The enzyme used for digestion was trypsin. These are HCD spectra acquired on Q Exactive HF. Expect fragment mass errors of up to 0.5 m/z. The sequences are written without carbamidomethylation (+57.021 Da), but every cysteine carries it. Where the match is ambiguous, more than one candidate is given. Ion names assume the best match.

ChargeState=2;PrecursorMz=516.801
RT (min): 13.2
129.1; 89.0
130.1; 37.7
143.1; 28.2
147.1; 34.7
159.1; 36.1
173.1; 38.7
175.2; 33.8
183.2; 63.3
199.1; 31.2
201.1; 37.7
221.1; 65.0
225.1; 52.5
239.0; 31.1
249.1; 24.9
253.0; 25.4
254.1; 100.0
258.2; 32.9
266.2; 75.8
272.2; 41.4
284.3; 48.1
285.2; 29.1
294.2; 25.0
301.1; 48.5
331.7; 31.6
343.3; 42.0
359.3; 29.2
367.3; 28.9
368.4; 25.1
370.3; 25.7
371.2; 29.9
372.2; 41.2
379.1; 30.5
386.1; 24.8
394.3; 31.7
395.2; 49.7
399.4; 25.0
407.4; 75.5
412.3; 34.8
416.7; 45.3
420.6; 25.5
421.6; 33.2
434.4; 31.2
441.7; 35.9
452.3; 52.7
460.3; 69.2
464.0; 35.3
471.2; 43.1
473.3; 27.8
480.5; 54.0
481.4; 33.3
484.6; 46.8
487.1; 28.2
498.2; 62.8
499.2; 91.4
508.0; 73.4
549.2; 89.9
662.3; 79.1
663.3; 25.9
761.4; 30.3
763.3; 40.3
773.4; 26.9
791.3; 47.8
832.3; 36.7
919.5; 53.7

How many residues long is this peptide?
Peptide length = 9 residues.

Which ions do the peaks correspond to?
129.1 is y1-H2O, 147.1 is y1, 173.1 is a2, 201.1 is b2, 266.2 is y2-H2O, 272.2 is b3, 284.3 is y2, 331.7 is y5++, 371.2 is b4, 412.3 is y3, 460.3 is y8++, 508.0 is parent-H2O++, 549.2 is y4, 662.3 is y5, 663.3 is y5 isotope, 761.4 is y6, 832.3 is y7, 919.5 is y8

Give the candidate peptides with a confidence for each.
LSAVLHQHK
Certainty: 99%

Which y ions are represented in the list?
y1, y2, y3, y4, y5, y6, y7 and y8.

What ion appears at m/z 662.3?
m/z 662.3 is labelled y5, which refers to the last 5 residues (LHQHK), charge 1+.